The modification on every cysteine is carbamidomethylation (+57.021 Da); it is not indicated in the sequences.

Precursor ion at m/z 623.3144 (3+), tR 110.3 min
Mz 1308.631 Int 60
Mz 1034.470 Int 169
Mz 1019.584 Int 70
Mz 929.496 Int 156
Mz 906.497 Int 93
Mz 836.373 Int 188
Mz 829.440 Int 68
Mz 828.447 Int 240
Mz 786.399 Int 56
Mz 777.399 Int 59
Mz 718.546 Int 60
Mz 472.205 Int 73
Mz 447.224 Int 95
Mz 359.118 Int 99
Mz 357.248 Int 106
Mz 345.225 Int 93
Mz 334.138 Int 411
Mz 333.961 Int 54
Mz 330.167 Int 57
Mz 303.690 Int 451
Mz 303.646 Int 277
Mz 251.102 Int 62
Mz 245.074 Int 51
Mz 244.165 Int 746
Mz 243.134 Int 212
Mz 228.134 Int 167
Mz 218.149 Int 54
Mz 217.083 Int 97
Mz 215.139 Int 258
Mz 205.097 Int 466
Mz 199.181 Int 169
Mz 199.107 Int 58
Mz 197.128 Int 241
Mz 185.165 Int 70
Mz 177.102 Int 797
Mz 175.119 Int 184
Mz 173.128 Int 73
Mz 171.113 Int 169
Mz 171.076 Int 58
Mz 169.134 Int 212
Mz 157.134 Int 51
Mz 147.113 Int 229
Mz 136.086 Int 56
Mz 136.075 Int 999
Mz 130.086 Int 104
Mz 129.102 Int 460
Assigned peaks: 147.11 y1, 244.17 y2, 357.25 y3, 828.45 y7, 929.50 y8, 1308.63 y11, 205.10 b2, 334.14 b3, 447.22 b4, 129.10 y1-H2O, 130.09 y1-NH3, 177.10 a2, 197.13 internal IT-H2O, 215.14 internal IT, 217.08 internal TD, 228.13 internal NL, 243.13 internal EL, 245.07 internal DE, 330.17 internal ITD, 359.12 internal DEN, 472.21 internal DENL, 136.08 immonium Y
Leading candidate: GFELITDYTDENLLPK
Reliability: 99%
Chemical formula: C85H130N18O29
Calculated mass: 1866.9251 Da
Intensity explained: 68%
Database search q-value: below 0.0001
Precursor neutral mass: 1866.921 Da

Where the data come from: Species sampled: Streptococcus mutans serotype C. The protein sample was treated with trypsin for digestion. Data acquired on Q Exactive HF.